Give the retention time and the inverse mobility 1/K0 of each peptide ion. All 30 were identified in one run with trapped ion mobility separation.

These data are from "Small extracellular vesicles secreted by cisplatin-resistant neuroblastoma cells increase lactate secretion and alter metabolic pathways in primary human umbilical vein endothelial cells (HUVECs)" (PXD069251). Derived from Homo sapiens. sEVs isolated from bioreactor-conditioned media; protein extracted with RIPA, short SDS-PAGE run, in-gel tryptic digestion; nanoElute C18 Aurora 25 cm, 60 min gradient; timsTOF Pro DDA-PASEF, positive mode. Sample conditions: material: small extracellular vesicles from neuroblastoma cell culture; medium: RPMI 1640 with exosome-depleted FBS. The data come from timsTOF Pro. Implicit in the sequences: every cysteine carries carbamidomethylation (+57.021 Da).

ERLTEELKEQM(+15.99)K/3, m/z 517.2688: 13.0 min, 1/K0 0.782
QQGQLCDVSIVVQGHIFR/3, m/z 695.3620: 38.9 min, 1/K0 0.965
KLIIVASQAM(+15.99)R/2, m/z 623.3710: 16.9 min, 1/K0 0.936
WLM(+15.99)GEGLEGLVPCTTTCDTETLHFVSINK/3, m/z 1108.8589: 48.9 min, 1/K0 1.076
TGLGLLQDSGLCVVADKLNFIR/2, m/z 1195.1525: 54.2 min, 1/K0 1.290
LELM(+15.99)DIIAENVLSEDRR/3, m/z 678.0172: 45.8 min, 1/K0 0.930
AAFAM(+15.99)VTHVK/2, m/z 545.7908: 14.2 min, 1/K0 0.890
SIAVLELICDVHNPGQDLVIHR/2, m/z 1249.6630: 48.4 min, 1/K0 1.392
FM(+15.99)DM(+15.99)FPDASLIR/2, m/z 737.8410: 38.3 min, 1/K0 0.998
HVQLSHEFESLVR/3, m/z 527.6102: 27.1 min, 1/K0 0.823
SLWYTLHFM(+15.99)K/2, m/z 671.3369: 34.8 min, 1/K0 0.975
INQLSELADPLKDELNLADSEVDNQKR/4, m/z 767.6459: 45.9 min, 1/K0 0.966
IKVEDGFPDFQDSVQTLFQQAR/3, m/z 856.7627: 51.5 min, 1/K0 0.953
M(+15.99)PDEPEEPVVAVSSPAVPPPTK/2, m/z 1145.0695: 31.9 min, 1/K0 1.206
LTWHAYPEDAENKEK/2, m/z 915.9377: 17.8 min, 1/K0 1.109
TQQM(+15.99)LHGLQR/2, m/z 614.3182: 10.4 min, 1/K0 0.928
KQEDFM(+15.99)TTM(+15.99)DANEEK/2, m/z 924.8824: 10.7 min, 1/K0 1.062
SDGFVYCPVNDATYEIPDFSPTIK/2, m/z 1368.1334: 49.5 min, 1/K0 1.330
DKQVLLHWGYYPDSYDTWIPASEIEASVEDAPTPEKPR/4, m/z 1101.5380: 50.1 min, 1/K0 1.143
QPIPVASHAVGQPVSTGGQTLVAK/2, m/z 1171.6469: 26.7 min, 1/K0 1.308
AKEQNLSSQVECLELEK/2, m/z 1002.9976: 27.7 min, 1/K0 1.133
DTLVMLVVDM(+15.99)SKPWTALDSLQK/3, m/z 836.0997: 56.0 min, 1/K0 1.005
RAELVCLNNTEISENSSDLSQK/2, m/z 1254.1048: 28.6 min, 1/K0 1.244
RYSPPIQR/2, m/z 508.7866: 10.8 min, 1/K0 0.837
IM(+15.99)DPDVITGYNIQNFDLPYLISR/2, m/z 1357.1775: 56.9 min, 1/K0 1.340
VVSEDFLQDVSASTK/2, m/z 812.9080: 36.6 min, 1/K0 1.073
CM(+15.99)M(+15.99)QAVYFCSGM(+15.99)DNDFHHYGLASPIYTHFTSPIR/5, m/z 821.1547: 40.0 min, 1/K0 1.029
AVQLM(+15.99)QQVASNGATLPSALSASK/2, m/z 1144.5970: 33.3 min, 1/K0 1.219
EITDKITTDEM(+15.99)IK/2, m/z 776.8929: 20.9 min, 1/K0 1.057
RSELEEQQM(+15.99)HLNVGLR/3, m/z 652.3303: 20.4 min, 1/K0 0.873